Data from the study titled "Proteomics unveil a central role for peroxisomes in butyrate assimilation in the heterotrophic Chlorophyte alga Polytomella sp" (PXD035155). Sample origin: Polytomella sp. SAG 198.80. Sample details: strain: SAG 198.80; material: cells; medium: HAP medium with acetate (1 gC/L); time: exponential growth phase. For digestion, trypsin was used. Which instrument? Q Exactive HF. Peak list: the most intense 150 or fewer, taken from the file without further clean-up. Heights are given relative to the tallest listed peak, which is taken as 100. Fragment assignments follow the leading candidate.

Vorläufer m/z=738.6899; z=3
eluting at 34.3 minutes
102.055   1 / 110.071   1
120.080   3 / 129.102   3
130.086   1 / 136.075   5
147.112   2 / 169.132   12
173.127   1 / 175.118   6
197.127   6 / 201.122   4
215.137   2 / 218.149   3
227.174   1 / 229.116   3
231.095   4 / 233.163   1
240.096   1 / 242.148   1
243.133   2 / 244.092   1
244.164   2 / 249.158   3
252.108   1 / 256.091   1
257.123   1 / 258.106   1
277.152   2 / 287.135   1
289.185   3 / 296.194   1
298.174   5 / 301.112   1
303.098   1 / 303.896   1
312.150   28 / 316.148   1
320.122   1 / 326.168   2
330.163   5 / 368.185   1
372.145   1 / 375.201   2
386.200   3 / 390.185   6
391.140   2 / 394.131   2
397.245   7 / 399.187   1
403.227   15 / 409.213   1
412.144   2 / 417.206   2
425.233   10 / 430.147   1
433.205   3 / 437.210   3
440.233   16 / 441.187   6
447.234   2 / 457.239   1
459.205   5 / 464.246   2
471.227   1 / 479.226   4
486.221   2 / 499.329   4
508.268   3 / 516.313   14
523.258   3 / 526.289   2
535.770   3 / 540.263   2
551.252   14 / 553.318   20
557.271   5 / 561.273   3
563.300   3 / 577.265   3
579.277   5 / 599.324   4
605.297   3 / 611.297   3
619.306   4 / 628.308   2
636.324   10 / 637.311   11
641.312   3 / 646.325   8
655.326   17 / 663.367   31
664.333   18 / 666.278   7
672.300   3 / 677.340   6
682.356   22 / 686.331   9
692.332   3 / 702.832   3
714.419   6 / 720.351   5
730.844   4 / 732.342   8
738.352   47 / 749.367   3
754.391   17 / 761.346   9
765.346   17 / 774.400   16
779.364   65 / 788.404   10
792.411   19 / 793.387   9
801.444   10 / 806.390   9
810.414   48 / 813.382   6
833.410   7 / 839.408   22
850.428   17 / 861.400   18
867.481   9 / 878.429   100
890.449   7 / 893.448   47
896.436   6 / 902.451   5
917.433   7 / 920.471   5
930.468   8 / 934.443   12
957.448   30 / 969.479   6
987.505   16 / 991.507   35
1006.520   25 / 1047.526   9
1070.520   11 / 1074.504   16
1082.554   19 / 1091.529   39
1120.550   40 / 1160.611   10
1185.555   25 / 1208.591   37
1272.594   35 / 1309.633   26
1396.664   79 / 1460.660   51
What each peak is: y1 at 175.118, y3 at 440.233, y4 at 553.318, y5 at 682.356, y6 at 810.414, y7 at 957.448, y7^2 at 479.226, y8 at 1070.520, y8^2 at 535.770, y9 at 1185.555, y10 at 1272.594, y12 at 1460.660, y12^2 at 730.844, b2 at 197.127, b3 at 312.150, b4 at 425.233, b5 at 526.289, b6 at 655.326, b7 at 754.391, y6-18 at 792.411, y6-17 at 793.387, y7-64 at 893.448, y10-64 at 1208.591, y11-64 at 1309.633, y12-64 at 1396.664, b5-18 at 508.268, b6-18 at 637.311, a2 at 169.132, EVS internal at 316.148, DLT internal at 330.163, STSD internal at 391.140, DLTE internal at 459.205, imm E at 102.055, imm H at 110.071
First choice: PVDLTEVSTSDLM[Oxidation]QEIQHR, probability 0.99
Calculated mass: 2213.0634 Da
Precursor mass error: -7.0 ppm
Share of listed intensity explained: 39%
Cleavages seen: 15 of 18
Protein: adenylate kinase (PPAR00522_LOCUS13274, A0A7S0V1Q0)
Protein positions: 2-20
Order taken from the database: P1-V2, S8-T9, Q17-H18
Probably co-isolated: LGEHNIDVLEGNEQFINAAK [z=3] - y1 at 147.112, y2 at 218.149, y3 at 289.185, y4 at 403.227, b4 at 437.210, y5 at 516.313, b5 at 551.252, b6 at 664.333, b7 at 779.364, b8 at 878.429, y8 at 920.471, b9 at 991.507, b10 at 1120.550